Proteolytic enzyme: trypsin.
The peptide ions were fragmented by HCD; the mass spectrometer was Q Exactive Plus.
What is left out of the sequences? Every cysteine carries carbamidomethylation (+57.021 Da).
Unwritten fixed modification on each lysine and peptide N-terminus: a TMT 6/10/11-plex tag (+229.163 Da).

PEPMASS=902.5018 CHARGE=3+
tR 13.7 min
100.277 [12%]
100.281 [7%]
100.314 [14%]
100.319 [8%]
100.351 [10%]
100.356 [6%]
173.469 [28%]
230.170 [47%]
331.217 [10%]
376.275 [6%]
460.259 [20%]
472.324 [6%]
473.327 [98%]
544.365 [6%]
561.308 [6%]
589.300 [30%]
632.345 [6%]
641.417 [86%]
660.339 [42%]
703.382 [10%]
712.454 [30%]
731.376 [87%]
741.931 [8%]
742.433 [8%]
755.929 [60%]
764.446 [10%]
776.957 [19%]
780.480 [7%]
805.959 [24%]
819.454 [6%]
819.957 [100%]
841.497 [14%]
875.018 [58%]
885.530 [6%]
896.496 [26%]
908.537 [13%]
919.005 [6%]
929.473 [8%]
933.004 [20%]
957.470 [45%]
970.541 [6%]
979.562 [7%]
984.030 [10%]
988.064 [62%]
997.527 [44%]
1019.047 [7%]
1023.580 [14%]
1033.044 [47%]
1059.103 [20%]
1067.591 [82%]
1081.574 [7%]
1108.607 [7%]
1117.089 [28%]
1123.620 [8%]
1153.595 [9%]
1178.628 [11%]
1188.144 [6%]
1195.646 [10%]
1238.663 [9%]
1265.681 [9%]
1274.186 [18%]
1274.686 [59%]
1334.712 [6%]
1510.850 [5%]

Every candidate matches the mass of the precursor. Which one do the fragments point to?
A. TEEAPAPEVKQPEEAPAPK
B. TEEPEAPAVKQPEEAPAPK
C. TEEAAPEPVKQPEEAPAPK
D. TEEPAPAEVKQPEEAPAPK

Answer: C (TEEAAPEPVKQPEEAPAPK). Matched ions (b and y): 27 for A, 25 for B, 31 for C and 25 for D.

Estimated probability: 99%
Peak annotations: tag ion (230.170), b1 (331.217), y1 (376.275), b2 (460.259), y2 (473.327), y3 (544.365), a3 (561.308), b3 (589.300), a4 (632.345), y4 (641.417), b4 (660.339), a5 (703.382), y5 (712.454), b5 (731.376), b10++ (755.929), y10++ (776.957), internal PEPVK (780.480), b11++ (819.957), y6 (841.497), y12++ (875.018), parent-H2O+++ (896.496), internal PEPVKQ (908.537), a7 (929.473), b13++ (933.004), b7 (957.470), y7 (970.541), y14++ (988.064), b14++ (997.527), y15++ (1023.580), b15++ (1033.044), y16++ (1059.103), y8 (1067.591), b16++ (1081.574), b17++ (1117.089), y17++ (1123.620), b9 (1153.595), y9-NH3 (1178.628), y18++ (1188.144), y9 (1195.646), b10 (1510.850)